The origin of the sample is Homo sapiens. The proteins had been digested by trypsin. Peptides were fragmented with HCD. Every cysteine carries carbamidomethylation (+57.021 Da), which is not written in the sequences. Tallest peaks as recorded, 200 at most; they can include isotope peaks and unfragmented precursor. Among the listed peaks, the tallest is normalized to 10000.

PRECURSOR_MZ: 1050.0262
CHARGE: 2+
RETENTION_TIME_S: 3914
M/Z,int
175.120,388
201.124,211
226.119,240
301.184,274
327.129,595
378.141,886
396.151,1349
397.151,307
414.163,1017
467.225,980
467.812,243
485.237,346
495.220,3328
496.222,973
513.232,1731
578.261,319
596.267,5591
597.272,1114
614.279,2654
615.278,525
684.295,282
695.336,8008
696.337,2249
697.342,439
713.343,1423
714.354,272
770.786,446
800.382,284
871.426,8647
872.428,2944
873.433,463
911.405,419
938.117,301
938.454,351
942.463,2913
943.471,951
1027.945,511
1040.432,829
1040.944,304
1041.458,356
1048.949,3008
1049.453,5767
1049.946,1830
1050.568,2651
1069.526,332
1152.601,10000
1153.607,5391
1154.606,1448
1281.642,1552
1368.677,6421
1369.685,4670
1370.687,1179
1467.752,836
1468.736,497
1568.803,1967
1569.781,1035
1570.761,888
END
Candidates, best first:
  QQSSVTVSEPLAPNQEEVR isolated at M+1	very likely, 90%
Chemical formula: C87H144N26O34; Cleavages seen: 8 of 18; Protein: AT-rich interactive domain-containing protein 4B (ARID4B, Q4LE39); Location: 1041-1059
Peak identities:
175.120  y1
201.124  internal VT
327.129  b3-NH3
414.163  b4-NH3
513.232  b5-NH3
614.279  b6-NH3
615.278  b6-NH3 M+1
713.343  b7-NH3
800.382  b8-NH3
871.426  y7
872.428  y7 M+1
873.433  y7 M+2
942.463  y8
943.471  y8 M+1
1152.601  y10
1153.607  y10 M+1
1154.606  y10 M+2
1281.642  y11
1368.677  y12
1369.685  y12 M+1
1370.687  y12 M+2
1467.752  y13
1568.803  y14